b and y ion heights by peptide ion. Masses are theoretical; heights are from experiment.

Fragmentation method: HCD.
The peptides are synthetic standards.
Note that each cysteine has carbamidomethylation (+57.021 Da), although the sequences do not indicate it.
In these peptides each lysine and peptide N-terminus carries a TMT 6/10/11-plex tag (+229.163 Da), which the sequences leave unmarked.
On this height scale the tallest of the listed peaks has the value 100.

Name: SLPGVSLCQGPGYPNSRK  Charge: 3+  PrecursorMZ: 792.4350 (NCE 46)
Masse 317.202 Int. 100 [b_1+]
Masse 376.276 Int. 29 [y_1+]
Masse 415.756 Int. 3 [y_5++]
Masse 430.286 Int. 62 [b_2+]
Masse 527.339 Int. 3 [b_3+]
Masse 532.377 Int. 2 [y_2+]
Masse 574.325 Int. 4 [y_8++]
Masse 584.361 Int. 39 [b_4+]
Masse 602.835 Int. 3 [y_9++]
Masse 619.409 Int. 2 [y_3+]
Masse 683.429 Int. 19 [b_5+]
Masse 770.461 Int. 21 [b_6+]
Masse 830.505 Int. 11 [y_5+]
Masse 883.545 Int. 5 [b_7+]
Masse 973.509 Int. 2 [y_16++]
Masse 993.568 Int. 2 [y_6+]
Masse 1050.589 Int. 2 [y_7+]
Masse 1147.642 Int. 5 [y_8+]
Masse 1204.664 Int. 7 [y_9+]
Masse 1332.722 Int. 2 [y_10+]
Masse 1492.753 Int. 2 [y_11+]

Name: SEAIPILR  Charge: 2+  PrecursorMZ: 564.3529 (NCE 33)
Masse 175.119 Int. 73 [y_1+]
Masse 288.203 Int. 3 [y_2+]
Masse 317.202 Int. 9 [b_1+]
Masse 446.245 Int. 19 [b_2+]
Masse 498.340 Int. 19 [y_4+]
Masse 517.282 Int. 32 [b_3+]
Masse 611.424 Int. 6 [y_5+]
Masse 630.366 Int. 100 [b_4+]
Masse 682.461 Int. 16 [y_6+]
Masse 727.419 Int. 7 [b_5+]
Masse 811.504 Int. 15 [y_7+]
Masse 840.503 Int. 34 [b_6+]
Masse 953.587 Int. 18 [b_7+]

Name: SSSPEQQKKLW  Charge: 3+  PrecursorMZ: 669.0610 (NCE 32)
Masse 317.202 Int. 32 [b_1+]
Masse 404.234 Int. 30 [b_2+]
Masse 491.266 Int. 68 [b_3+]
Masse 516.852 Int. 25 [y_4++]
Masse 580.881 Int. 18 [y_5++]
Masse 644.911 Int. 86 [y_6++]
Masse 665.872 Int. 59 [b_8++]
Masse 675.439 Int. 55 [y_3+]
Masse 717.362 Int. 70 [b_5+]
Masse 757.958 Int. 100 [y_8++]
Masse 801.474 Int. 43 [y_9++]
Masse 844.501 Int. 18 [b_9++]
Masse 844.990 Int. 59 [y_10++]
Masse 901.043 Int. 16 [b_10++]
Masse 973.479 Int. 18 [b_7+]
Masse 1032.697 Int. 23 [y_4+]
Masse 1160.756 Int. 11 [y_5+]

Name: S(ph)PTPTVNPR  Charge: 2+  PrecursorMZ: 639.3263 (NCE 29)
Masse 175.119 Int. 7 [y_1+]
Masse 272.172 Int. 18 [y_2+]
Masse 386.215 Int. 4 [y_3+]
Masse 397.169 Int. 100 [b_1+]
Masse 485.283 Int. 2 [y_4+]
Masse 595.269 Int. 3 [b_3+]
Masse 683.383 Int. 21 [y_6+]
Masse 881.484 Int. 87 [y_8+]
Masse 892.438 Int. 3 [b_6+]
Masse 1006.481 Int. 13 [b_7+]